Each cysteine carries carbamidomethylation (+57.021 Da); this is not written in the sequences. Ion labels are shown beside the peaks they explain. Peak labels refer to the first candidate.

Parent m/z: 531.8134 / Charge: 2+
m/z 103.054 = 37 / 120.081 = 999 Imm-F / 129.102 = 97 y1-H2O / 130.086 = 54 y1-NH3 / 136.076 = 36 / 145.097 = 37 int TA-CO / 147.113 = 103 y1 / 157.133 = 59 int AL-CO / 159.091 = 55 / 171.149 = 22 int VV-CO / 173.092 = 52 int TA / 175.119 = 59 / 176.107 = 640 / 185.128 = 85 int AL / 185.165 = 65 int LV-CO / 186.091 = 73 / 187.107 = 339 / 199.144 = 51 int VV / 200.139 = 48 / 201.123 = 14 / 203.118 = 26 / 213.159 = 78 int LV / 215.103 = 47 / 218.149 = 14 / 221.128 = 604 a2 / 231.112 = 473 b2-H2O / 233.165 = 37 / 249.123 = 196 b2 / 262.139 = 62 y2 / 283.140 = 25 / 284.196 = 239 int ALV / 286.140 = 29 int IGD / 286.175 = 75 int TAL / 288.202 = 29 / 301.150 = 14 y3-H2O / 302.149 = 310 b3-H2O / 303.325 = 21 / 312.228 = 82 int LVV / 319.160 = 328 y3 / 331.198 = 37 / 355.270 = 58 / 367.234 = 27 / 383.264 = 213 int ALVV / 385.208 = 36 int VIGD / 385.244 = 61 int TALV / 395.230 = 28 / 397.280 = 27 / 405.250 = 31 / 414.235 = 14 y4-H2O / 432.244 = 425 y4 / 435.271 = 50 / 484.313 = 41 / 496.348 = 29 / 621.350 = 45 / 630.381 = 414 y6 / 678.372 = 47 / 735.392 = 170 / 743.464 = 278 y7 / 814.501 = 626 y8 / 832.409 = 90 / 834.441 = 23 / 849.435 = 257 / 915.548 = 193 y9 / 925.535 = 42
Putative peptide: FTALVVIGDK
P(correct): 0.99
Mods: none | Formula: C50H83N11O14 | Calculated monoisotopic mass: 1061.6121 Da | Error: +0.1 ppm | Explained intensity: 72% | Cleavages seen: 8 of 9 | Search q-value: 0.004 | Observed mass: 1061.612 Da | Order not shown by the fragments: none

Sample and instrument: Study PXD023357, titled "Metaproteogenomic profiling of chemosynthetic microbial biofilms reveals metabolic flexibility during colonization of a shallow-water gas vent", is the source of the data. Conditions of this sample: organism: microbial mat metagenome (Epsilon- and Gammaproteobacteria); material: filamentous microbial biofilm; setting: shallow-water marine gas vent, about 3 m depth; extract: total protein, Laemmli buffer and urea, in-gel trypsin digest; method: label-free nanoLC-MS/MS, C18, Q Exactive HF, data-dependent acquisition. Digest: trypsin.